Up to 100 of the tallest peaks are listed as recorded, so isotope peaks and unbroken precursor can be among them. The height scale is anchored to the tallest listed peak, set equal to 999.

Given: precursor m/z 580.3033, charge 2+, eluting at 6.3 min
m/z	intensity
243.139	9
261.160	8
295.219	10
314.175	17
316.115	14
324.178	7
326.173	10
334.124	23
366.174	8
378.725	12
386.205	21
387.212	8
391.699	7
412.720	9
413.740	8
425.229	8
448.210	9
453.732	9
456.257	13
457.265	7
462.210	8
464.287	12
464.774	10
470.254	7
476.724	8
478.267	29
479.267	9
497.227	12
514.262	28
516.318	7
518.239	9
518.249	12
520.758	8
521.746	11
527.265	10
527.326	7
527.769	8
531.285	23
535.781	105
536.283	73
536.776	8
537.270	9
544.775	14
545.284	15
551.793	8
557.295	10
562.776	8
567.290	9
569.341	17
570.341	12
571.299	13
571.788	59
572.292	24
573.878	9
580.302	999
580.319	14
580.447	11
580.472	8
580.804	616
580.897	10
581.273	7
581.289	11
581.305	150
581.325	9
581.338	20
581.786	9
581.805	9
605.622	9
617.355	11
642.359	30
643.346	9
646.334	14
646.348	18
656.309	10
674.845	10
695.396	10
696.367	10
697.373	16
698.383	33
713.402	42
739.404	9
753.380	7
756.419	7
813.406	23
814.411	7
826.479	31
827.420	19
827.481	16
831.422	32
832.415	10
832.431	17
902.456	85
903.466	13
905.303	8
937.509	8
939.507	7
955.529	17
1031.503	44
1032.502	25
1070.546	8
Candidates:
- KEAGQKALEDA (high)
PTMs: none | Molecular formula: C48H82N14O19 | Theoretical neutral mass: 1158.5881 Da | Mass error: +3.4 ppm | Share of listed intensity explained: 57% | Bonds covered: 10 of 10 | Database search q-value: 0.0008 | Taxon: Mus musculus | Order not fixed by the main ion series: none
Marked peaks:
y3 +EDA 334.124
y5 +AL 518.249
y6 +K 646.334
y8 +GQ 831.422
y9 +A 902.456
y10 +E 1031.503
b4 386.205
b5 +Q 514.262
b6 +K 642.359
b7 +A 713.402
b8 +L 826.479
b8^2+ 413.740
b9 +E 955.529
b9^2+ 478.267
b10 +D 1070.546
b10^2+ 535.781
y3-18 316.115
y8-18 813.406
b5-17 497.227
b7-18 695.396
b7-17 696.367
b9-18 937.509
b10-17^2+ 527.265
prec-18^2+ 571.299
prec-17^2+ 571.788
prec^2+ 580.302
b4 iso1 387.212
b10-17^2+ iso1 527.769
b10^2+ iso1 536.283
prec-17^2+ iso1 572.292
y8-18 iso1 814.411
b8 iso1 827.481
y8 iso1 832.431
y9 iso1 903.466
y10 iso1 1032.502

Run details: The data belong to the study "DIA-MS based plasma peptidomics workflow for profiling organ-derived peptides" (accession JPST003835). This one is from Mus musculus. Protease: none. Measured on timsTOF HT.